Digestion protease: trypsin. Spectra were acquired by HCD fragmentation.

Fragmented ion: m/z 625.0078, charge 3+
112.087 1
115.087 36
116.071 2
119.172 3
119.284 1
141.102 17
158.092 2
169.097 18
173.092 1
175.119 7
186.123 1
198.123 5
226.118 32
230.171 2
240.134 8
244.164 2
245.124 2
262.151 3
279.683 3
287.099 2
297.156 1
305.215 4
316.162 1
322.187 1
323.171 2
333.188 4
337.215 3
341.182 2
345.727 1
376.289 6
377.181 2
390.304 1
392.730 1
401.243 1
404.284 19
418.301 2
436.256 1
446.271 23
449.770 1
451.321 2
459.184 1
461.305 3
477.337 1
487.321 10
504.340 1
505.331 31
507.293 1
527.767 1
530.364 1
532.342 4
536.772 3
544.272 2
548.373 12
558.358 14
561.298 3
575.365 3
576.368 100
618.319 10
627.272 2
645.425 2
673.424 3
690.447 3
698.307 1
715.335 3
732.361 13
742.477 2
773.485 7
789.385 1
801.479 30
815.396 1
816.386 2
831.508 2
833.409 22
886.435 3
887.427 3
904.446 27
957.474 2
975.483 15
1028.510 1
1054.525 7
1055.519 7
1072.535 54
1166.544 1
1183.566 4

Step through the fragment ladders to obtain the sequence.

Precursor at m/z 625.0078 and 3+, hence neutral mass 1872.002 Da.

y ladder, read from the C-terminal end, beginning with water plus a proton (19.018):
y1 175.119: +156.101 = R
y2 262.151: +87.032 = S
y3 333.188: +71.037 = A
y4 446.271: +113.083 = L/I
y5 561.298: +115.027 = D
y6 618.319: +57.021 = G
y7 732.361: +114.042 = N
y8 833.409: +101.048 = T
y9 904.446: +71.037 = A
y10 975.483: +71.037 = A
y11 1072.535: +97.052 = P
End of the y ladder to MH+: 800.47 = an unassigned stretch

b-ion ladder, read starting at the N-terminus, from a single proton (1.007):
b1 404.284: +403.277 = V with the terminal +304.21
b2 505.331: +101.047 = T
b3 576.368: +71.037 = A
b4 673.424: +97.056 = P
b5 801.479: +128.055 = Q

The peptide matched here is [TMTpro]-VTAPQPAATNGDLASR; its mass is calculated as 1872.003 Da. The steps do not tell L from I, so the letters chosen there are not shown by the ladders.

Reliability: 0.99
Ions assigned: 175.119 y1, 262.151 y2, 333.188 y3, 446.271 y4, 561.298 y5, 618.319 y6, 732.361 y7, 833.409 y8, 904.446 y9, 975.483 y10, 1072.535 y11, 536.772 y11++, 404.284 b1, 505.331 b2, 576.368 b3, 673.424 b4, 801.479 b5, 158.092 y1-NH3, 245.124 y2-NH3, 316.162 y3-NH3, 544.272 y5-NH3, 715.335 y7-NH3, 815.396 y8-H2O, 816.386 y8-NH3, 886.435 y9-H2O, 887.427 y9-NH3, 957.474 y10-H2O, 1054.525 y11-H2O, 1055.519 y11-NH3, 527.767 y11-H2O++, 1183.566 y12-NH3, 487.321 b2-H2O, 558.358 b3-H2O, 376.289 a1, 477.337 a2, 548.373 a3, 645.425 a4, 773.485 a5, 141.102 int. AP-CO, 169.097 int. AP, 173.092 int. TA, 198.123 int. PQ-CO, 226.118 int. PQ, 240.134 int. PAA, 287.099 int. NGD, 297.156 int. APQ, 323.171 int. PQP, 341.182 int. PAAT, 112.087 immonium R-NH3, 305.215 cleaved tag